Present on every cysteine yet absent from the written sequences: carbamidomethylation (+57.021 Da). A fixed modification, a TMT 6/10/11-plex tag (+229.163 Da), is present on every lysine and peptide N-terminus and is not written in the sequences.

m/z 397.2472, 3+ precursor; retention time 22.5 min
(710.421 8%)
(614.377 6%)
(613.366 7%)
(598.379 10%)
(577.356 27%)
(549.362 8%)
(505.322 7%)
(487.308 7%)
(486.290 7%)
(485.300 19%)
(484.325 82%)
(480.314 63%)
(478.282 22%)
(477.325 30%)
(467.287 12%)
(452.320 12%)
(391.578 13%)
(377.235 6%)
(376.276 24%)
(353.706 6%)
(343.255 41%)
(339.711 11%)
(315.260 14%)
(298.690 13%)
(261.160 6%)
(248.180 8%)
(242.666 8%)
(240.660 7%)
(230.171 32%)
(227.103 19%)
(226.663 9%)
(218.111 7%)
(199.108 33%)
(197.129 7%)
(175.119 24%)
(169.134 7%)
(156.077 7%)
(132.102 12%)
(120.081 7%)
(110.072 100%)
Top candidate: IHPEPVIR [high]
Molecular formula: C52[13C]4H93N14[15N]O13; Calculated monoisotopic mass: 1188.7182 Da; Share of listed intensity explained: 63%; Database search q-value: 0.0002; Protein: SET binding factor 1 (Sbf1, M0RAP5); Species: Rattus norvegicus; Neutral mass: 1188.720 Da; Order taken from the database: P5-I7
Peak identities: 110.072 (immonium H) | 169.134 (int(PV-CO)) | 175.119 (y1+) | 197.129 (int(PV)) | 199.108 (int(PE-CO)) | 227.103 (int(PE)) | 230.171 (intact tag) | 240.660 (b2++) | 242.666 (y4++) | 315.260 (a1+) | 343.255 (b1+) | 353.706 (b4++) | 452.320 (a2+) | 480.314 (b2+) | 484.325 (y4+) | 613.366 (y5+) | 710.421 (y6+)

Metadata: This sample is of Rattus norvegicus origin. Sample conditions: material: adenohypophysis; multiplexed conditions: negative control and GnRH (gonadorelin) treated. Proteins were cut into peptides with trypsin. Which instrument and fragmentation? Q Exactive HF and HCD.